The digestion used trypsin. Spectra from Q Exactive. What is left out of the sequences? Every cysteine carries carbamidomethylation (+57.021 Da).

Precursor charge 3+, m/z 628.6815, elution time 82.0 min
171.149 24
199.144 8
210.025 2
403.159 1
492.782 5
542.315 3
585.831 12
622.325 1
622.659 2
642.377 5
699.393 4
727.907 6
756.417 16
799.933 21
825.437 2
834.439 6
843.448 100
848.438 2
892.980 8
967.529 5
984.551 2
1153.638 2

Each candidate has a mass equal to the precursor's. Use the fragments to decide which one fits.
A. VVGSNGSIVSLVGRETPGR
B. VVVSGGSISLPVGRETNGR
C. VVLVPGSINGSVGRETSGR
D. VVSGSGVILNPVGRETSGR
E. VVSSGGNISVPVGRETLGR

Select E (VVSSGGNISVPVGRETLGR). The matched b and y ions number 8 for A, 4 for B, 3 for C, 6 for D and 12 for E.

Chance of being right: 99%
Annotation: 984.551 [y9] | 492.782 [y9(2+)] | 542.315 [y10(2+)] | 585.831 [y11(2+)] | 642.377 [y12(2+)] | 699.393 [y13(2+)] | 727.907 [y14(2+)] | 756.417 [y15(2+)] | 799.933 [y16(2+)] | 843.448 [y17(2+)] | 892.980 [y18(2+)] | 199.144 [b2] | 967.529 [y9-17] | 834.439 [y17-18(2+)] | 171.149 [a2]